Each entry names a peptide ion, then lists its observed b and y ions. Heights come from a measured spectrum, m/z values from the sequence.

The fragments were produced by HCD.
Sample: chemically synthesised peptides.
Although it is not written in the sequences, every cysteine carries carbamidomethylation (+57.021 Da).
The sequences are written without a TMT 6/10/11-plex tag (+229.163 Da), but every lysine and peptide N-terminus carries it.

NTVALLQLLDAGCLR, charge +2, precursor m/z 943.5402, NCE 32
  175.119 | 16% [y1]
  344.213 | 23% [b1]
  445.261 | 23% [b2]
  544.329 | 31% [b3]
  576.292 | 100% [y5]
  615.366 | 43% [b4]
  691.319 | 11% [y6]
  728.450 | 39% [b5]
  804.403 | 7% [y7]
  841.534 | 30% [b6]
  917.487 | 19% [y8]
  969.593 | 27% [b7]
  1045.546 | 26% [y9]
  1082.677 | 18% [b8]
  1158.630 | 33% [y10]
  1195.761 | 11% [b9]
  1271.714 | 21% [y11]
  1310.788 | 41% [b10]
  1342.751 | 35% [y12]
  1441.820 | 17% [y13]
  1542.867 | 16% [y14]

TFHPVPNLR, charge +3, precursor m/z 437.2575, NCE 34
  175.119 | 8% [y1]
  250.153 | 5% [y4^2]
  288.203 | 2% [y2]
  308.176 | 18% [b3^2]
  331.218 | 15% [b1]
  356.703 | 3% [b4^2]
  402.246 | 3% [y3]
  406.237 | 2% [b5^2]
  478.286 | 47% [b2]
  499.299 | 100% [y4]
  598.367 | 8% [y5]
  615.345 | 43% [b3]
  695.420 | 22% [y6]

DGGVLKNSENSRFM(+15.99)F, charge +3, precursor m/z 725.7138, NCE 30
  166.086 | 13% [y1]
  313.122 | 20% [y2]
  345.197 | 100% [b1]
  402.219 | 13% [b2]
  459.240 | 13% [b3]
  460.190 | 7% [y3]
  514.829 | 80% [b6^2]
  558.308 | 33% [b4]
  571.850 | 53% [b7^2]
  615.366 | 33% [b8^2]
  679.888 | 93% [b9^2]
  736.909 | 60% [b10^2]
  752.874 | 20% [y10^2]
  780.425 | 27% [b11^2]
  809.416 | 13% [y11^2]
  817.366 | 20% [y6]
  915.972 | 40% [y14^2]
  1033.441 | 7% [y8]
  1147.484 | 7% [y9]

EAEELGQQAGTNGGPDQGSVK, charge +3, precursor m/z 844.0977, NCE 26
  359.213 | 4% [b1]
  374.232 | 3% [y5^2]
  376.276 | 69% [y1]
  475.344 | 32% [y2]
  480.272 | 66% [y7^2]
  508.782 | 36% [y8^2]
  537.293 | 23% [y9^2]
  559.292 | 12% [b3]
  562.376 | 30% [y3]
  594.315 | 24% [y10^2]
  619.398 | 100% [y4]
  644.838 | 11% [y11^2]
  673.349 | 17% [y12^2]
  688.335 | 38% [b4]
  708.868 | 21% [y13^2]
  747.456 | 23% [y5]
  772.897 | 10% [y14^2]
  801.419 | 60% [b5]
  858.441 | 32% [b6]
  862.483 | 7% [y6]
  959.536 | 67% [y7]
  986.499 | 56% [b7]
  1016.557 | 23% [y8]
  1073.579 | 40% [y9]
  1114.558 | 44% [b8]
  1185.595 | 44% [b9]
  1187.622 | 22% [y10]
  1242.616 | 13% [b10]
  1288.669 | 4% [y11]
  1343.664 | 12% [b11]
  1345.691 | 16% [y12]
  1416.728 | 5% [y13]
  1457.707 | 10% [b12]
  1514.728 | 5% [b13]
  1571.750 | 9% [b14]

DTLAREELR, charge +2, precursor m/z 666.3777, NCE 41
  175.119 | 100% [y1]
  288.203 | 72% [y2]
  345.197 | 44% [b1]
  393.737 | 6% [b5^2]
  417.246 | 16% [y3]
  443.759 | 4% [y7^2]
  446.245 | 23% [b2]
  458.258 | 4% [b6^2]
  494.283 | 32% [y8^2]
  522.780 | 14% [b7^2]
  546.288 | 12% [y4]
  559.329 | 30% [b3]
  579.322 | 6% [b8^2]
  630.366 | 24% [b4]
  773.426 | 2% [y6]
  786.467 | 6% [b5]
  915.510 | 5% [b6]
  987.558 | 4% [y8]
  1044.552 | 11% [b7]

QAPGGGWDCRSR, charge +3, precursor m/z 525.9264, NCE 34
  175.119 | 13% [y1]
  209.630 | 2% [y3^2]
  262.151 | 9% [y2]
  289.645 | 100% [y4^2]
  347.158 | 5% [y5^2]
  358.229 | 35% [b1]
  429.266 | 54% [b2]
  440.198 | 2% [y6^2]
  468.709 | 2% [y7^2]
  497.220 | 3% [y8^2]
  574.257 | 26% [y10^2]
  578.283 | 11% [y4]
  583.340 | 8% [b4]
  609.775 | 17% [y11^2]
  640.362 | 10% [b5]
  657.814 | 3% [b10^2]
  693.310 | 3% [y5]
  697.383 | 26% [b6]
  701.330 | 7% [b11^2]
  883.462 | 3% [b7]
  998.489 | 16% [b8]
  1147.506 | 2% [y10]
  1158.520 | 1% [b9]

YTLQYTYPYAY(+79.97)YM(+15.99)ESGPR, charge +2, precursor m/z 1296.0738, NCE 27
  175.119 | 8% [y1]
  272.172 | 11% [y2]
  329.193 | 20% [y3]
  393.234 | 44% [b1]
  416.225 | 37% [y4]
  494.281 | 35% [b2]
  545.268 | 11% [y5]
  607.365 | 53% [b3]
  692.303 | 8% [y6]
  735.424 | 87% [b4]
  855.367 | 9% [y7]
  898.487 | 63% [b5]
  999.535 | 75% [b6]
  1098.396 | 12% [y8]
  1162.598 | 100% [b7]
  1169.433 | 11% [y9]
  1332.497 | 6% [y10]
  1422.714 | 8% [b9]
  1429.549 | 78% [y11]
  1493.751 | 7% [b10]
  1592.613 | 16% [y12]
  1693.660 | 14% [y13]
  1856.724 | 11% [y14]

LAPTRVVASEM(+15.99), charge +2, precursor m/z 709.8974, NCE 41
  166.053 | 22% [y1]
  295.096 | 3% [y2]
  343.254 | 78% [b1]
  382.128 | 3% [y3]
  384.750 | 36% [b5^2]
  414.291 | 100% [b2]
  434.284 | 7% [b6^2]
  483.819 | 16% [b7^2]
  511.344 | 4% [b3]
  519.337 | 14% [b8^2]
  562.853 | 25% [b9^2]
  612.392 | 18% [b4]
  627.374 | 27% [b10^2]
  768.493 | 4% [b5]
  867.561 | 2% [b6]
  966.630 | 3% [b7]
  1005.503 | 2% [y9]
  1037.667 | 3% [b8]
  1076.541 | 2% [y10]
  1124.699 | 3% [b9]

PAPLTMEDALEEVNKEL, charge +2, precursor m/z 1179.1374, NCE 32
  398.260 | 100% [b2]
  608.397 | 17% [b4]
  618.402 | 14% [y3]
  709.445 | 15% [b5]
  732.445 | 22% [y4]
  831.514 | 15% [y5]
  840.485 | 8% [b6]
  960.556 | 13% [y6]
  969.528 | 7% [b7]
  1049.069 | 18% [b15^2]
  1084.555 | 29% [b8]
  1089.599 | 13% [y7]
  1113.590 | 33% [b16^2]
  1155.592 | 8% [b9]
  1202.683 | 8% [y8]
  1268.676 | 5% [b10]
  1273.720 | 23% [y9]
  1388.747 | 6% [y10]
  1397.718 | 6% [b11]
  1648.830 | 4% [y12]